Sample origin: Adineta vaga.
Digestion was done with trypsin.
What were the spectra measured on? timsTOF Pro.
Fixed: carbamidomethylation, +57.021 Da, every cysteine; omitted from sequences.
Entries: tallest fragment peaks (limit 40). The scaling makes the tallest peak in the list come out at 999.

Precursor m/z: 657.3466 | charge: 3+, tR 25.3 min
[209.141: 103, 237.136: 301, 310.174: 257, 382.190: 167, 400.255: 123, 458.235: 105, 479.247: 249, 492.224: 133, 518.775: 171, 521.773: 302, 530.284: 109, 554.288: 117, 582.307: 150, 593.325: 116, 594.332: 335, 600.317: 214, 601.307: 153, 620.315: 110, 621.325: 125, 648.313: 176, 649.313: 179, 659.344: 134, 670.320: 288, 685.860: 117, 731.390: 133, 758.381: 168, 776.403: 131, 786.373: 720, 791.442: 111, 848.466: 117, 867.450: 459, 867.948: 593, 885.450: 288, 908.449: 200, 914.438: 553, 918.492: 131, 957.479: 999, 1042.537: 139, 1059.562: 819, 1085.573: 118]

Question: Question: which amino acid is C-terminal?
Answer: Lysine (K)

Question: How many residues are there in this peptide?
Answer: 17 residues long.

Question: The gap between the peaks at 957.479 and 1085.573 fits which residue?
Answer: Gap 128.094: lysine (K), residue mass 128.095.

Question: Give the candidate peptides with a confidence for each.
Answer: HVYTVGEVKPEHQGVYK (0.99)

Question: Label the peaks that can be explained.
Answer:
y2 310.17
y5 594.33
y6 731.39
y8 957.48
y8++ 479.25
y9 1085.57
y12++ 685.86
y15++ 867.45
b2 237.14
b5 600.32
b7 786.37
b8 885.45
b11++ 620.32
b3-H2O 382.19
b5-H2O 582.31
a2 209.14
a7 758.38
internal PEHQ 492.22
internal PEHQGV 648.31
y15++ M+1 867.95

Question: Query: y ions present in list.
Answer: y2, y5, y6, y8, y9, y12 and y15.

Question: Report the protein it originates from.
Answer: Titin (JYZ213_LOCUS26637, A0A814W4L8, Adineta steineri), residues 6151 to 6167; the same sequence is also encoded elsewhere (other genes: 7).

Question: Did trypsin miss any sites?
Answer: Zero missed sites.